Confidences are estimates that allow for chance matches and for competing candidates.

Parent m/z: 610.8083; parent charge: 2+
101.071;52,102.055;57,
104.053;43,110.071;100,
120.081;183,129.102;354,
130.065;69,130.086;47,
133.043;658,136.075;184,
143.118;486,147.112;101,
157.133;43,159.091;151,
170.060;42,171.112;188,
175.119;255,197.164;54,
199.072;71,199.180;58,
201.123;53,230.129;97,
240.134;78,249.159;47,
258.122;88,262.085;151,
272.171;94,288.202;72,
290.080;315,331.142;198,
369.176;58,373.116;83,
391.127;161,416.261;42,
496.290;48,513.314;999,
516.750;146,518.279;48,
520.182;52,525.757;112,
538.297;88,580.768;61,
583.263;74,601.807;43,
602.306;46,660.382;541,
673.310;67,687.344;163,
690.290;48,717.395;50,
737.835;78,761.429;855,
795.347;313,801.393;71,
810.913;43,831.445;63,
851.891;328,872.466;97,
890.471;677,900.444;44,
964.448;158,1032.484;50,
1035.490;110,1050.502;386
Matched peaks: 101.071 immonium Q, 102.055 immonium E, 120.081 immonium F, 133.043 immonium C(cam), 143.118 a2+, 171.112 b2+, 175.119 y1+, 262.085 internal C(+57.02)E-CO, 288.202 y2+, 290.080 internal C(+57.02)E, 331.142 b3+, 373.116 internal C(+57.02)ET-H2O, 391.127 internal C(+57.02)ET, 416.261 y3+, 496.290 y4-NH3+, 513.314 y4+, 516.750 y8-H2O++, 525.757 y8++, 601.807 precursor-H2O++, 602.306 precursor-H2O++ iso1, 660.382 y5+, 690.290 b6-H2O+, 761.429 y6+, 872.466 y7-H2O+, 890.471 y7+, 1032.484 y8-H2O+, 1050.502 y8+
Best candidate: GLC(+57.02)ETFPQIR
How sure: 0.99
Modified residues: carbamidomethylation on C3 | Explained intensity: 66% | Cleavages seen: 8 of 9 | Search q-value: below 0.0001 | Protein: 7,8-dihydroneopterin aldolase (folB, Q1MFY6) | Observed mass: 1219.602 Da | Order not fixed by the main ion series: G1-L2

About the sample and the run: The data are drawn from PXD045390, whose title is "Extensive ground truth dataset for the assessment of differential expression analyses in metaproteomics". Digested with trypsin. Data were collected with HCD fragmentation on Orbitrap Exploris 480.